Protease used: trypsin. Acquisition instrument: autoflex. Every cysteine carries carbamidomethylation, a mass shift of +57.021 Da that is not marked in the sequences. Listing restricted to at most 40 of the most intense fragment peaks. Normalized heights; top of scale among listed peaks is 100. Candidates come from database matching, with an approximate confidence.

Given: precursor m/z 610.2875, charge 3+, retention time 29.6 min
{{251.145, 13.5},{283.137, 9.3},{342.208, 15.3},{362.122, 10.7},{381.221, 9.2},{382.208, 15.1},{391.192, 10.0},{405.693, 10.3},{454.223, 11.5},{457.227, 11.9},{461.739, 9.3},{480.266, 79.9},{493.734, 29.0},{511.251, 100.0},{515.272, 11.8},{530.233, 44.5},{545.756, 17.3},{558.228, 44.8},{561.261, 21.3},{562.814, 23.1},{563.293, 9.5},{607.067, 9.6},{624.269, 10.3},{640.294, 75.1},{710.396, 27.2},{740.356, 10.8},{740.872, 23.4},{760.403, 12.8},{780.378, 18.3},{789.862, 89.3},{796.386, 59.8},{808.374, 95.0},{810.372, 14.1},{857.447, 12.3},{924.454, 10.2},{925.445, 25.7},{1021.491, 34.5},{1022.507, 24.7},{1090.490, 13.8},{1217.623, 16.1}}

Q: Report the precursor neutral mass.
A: The m/z less the proton mass (1.00728), all multiplied by 3, is 1827.841 Da.

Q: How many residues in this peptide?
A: Number of residues: 16.

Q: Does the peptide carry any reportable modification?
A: Yes. To be listed: phosphorylation on S5.

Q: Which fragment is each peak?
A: y(9)(2+) at 511.251; b(7) at 808.374; y(14)(2+) at 789.862; y(4) at 480.266; y(5) at 640.294; y(7) at 796.386; internal-PPS[Phospho]PV at 558.228; y(9) at 1021.491; b(7)-H3PO4 at 710.396; y(14)-H3PO4(2+) at 740.872; a(7) at 780.378; b(10)(2+) at 545.756; y(11) at 1217.623; internal-VPQG at 382.208; b(10) at 1090.490; b(2) at 251.145; y(8) at 924.454; internal-PQG at 283.137

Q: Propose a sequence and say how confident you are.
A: LHPPS[Phospho]PVPQGVCPAHR, probability 99%

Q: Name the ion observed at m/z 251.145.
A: The ion b(2) accounts for m/z 251.145: the first 2 residues (LH), charge 1+.

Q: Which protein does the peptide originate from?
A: E3 ubiquitin-protein ligase TRIM11 (TRIM11, Q96F44), residues 81 to 96.

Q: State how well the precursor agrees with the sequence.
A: The expected m/z is 610.2941, making the error -10.8 ppm.

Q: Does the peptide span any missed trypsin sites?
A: Zero.